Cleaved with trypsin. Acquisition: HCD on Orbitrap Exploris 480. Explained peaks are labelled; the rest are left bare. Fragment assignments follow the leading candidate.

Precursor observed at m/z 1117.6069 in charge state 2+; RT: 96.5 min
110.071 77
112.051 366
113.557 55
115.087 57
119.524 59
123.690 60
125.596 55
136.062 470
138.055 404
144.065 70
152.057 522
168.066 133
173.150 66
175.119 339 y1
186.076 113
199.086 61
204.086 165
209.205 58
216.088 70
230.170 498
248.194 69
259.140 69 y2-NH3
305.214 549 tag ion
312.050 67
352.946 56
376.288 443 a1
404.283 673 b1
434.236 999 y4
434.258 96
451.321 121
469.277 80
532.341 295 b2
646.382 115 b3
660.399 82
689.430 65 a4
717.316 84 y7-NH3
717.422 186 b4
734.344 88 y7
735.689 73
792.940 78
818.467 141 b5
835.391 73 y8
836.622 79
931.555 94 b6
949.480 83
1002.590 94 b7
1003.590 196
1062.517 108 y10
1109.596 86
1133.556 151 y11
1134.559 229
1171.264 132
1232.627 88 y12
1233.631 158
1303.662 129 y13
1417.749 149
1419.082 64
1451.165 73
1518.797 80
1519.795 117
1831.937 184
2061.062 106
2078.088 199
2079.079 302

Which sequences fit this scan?
[TMTpro]-VQNATLAVANITNADSATR
Reliability: 99%

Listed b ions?
b1, b2, b3, b4, b5, b6 and b7.

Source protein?
Stomatin (STOM, P27105), residues 126 to 144.